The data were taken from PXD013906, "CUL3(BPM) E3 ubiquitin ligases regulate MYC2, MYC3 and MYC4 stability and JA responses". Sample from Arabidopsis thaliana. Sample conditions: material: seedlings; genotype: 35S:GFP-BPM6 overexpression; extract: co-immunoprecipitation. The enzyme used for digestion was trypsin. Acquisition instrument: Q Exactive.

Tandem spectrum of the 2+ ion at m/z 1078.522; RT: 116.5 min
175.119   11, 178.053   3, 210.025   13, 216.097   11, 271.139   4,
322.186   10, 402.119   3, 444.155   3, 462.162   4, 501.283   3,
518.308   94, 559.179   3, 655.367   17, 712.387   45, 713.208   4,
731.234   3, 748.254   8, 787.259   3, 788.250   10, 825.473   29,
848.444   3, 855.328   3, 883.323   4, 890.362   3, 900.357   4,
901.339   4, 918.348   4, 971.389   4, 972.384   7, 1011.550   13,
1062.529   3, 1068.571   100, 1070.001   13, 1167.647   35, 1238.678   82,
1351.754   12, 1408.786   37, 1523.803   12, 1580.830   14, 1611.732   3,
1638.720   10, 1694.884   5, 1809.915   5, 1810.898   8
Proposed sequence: AGSMDNGDGIAVGWLGHPVFR
Reliability: secure
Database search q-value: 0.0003
From protein: Photosystem II CP47 reaction center protein (psbB, P56777)
Observed mass: 2155.029 Da
Order taken from the database: A1-S3, P18-V19
Fragment annotation: 175.119 [y1+] | 216.097 [b3+] | 322.186 [y2+] | 444.155 [b5-H2O+] | 462.162 [b5+] | 501.283 [y4-NH3+] | 518.308 [y4+] | 559.179 [b6-NH3+] | 655.367 [y5+] | 712.387 [y6+] | 731.234 [b8-NH3+] | 748.254 [b8+] | 787.259 [b9-H2O+] | 788.250 [b9-NH3+] | 825.473 [y7+] | 900.357 [b10-H2O+] | 901.339 [b10-NH3+] | 971.389 [b11-H2O+] | 1011.550 [y8+] | 1068.571 [y9+] | 1070.001 [p-NH3++] | 1167.647 [y10+] | 1238.678 [y11+] | 1351.754 [y12+] | 1408.786 [y13+] | 1523.803 [y14+] | 1580.830 [y15+] | 1638.720 [b17+] | 1694.884 [y16+] | 1809.915 [y17+]